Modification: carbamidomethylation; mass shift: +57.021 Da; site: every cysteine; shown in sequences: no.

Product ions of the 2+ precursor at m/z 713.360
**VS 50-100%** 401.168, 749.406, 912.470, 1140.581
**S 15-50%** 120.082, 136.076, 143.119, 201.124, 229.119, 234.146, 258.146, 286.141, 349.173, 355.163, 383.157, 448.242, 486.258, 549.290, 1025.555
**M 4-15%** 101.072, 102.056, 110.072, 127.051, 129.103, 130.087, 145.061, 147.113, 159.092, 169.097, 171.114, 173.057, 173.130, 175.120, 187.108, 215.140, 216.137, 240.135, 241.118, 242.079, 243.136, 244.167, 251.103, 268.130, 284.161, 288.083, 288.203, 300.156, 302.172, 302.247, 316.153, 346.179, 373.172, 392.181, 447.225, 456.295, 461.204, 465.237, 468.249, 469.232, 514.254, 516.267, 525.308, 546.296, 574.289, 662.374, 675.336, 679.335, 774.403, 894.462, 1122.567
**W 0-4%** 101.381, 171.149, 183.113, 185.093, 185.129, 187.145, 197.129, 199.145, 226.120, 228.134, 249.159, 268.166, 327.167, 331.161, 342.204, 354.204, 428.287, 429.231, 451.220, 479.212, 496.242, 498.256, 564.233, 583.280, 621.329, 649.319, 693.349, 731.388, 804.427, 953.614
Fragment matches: 147.113: y1 +K; 234.146: y2 +S; 349.173: y3 +D; 448.242: y4 +V; 549.290: y5 +T; 662.374: y6 +L; 749.406: y7 +S; 912.470: y8 +Y; 1025.555: y9 +I; 1140.581: y10 +D; 173.057: b2 +N[Deamidated]G; 286.141: b3 +I; 401.168: b4 +D; 514.254: b5 +I; 129.103: y1-H2O; 130.087: y1-NH3; 216.137: y2-H2O; 331.161: y3-H2O; 894.462: y8-H2O; 1122.567: y10-H2O; 268.130: b3-H2O; 383.157: b4-H2O; 496.242: b5-H2O; 145.061: a2; 258.146: a3; 373.172: a4; 486.258: a5; 143.119: int(GI-CO); 171.114: int(GI); 173.130: int(SL-CO); 183.113: int(SL-H2O); 187.145: int(LT-CO); 197.129: int(LT-H2O); 201.124: int(SL); 215.140: int(LT); 229.119: int(ID); 251.103: int(YS); 284.161: int(SLT-H2O); 302.172: int(SLT); 316.153: int(TVD); 342.204: int(IDI); 392.181: int(DIY); 465.237: int(YSLT); 479.212: int(DIYS); 136.076: Y immonium
Candidates:
1. N[Deamidated]GIDIYSLTVDSK (prob. 0.99)
Molecular formula: C62H100N14O24 | Share of listed intensity explained: 71% | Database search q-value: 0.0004 | From protein: Inter-alpha-trypsin inhibitor heavy chain 4 (ITIH4, A0A3Q2H3F6) | Measured neutral mass: 1424.705 Da | Residues whose order the peaks leave open: N1-G2

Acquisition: Derived from Equus caballus. Sample details: material: airway mucus from bronchoalveolar lavage fluid; extract: Alcian Blue precipitated mucus pellet, FASP tryptic digest. The digest was prepared with trypsin. Fragmentation was carried out by HCD, with Q Exactive HF as the instrument.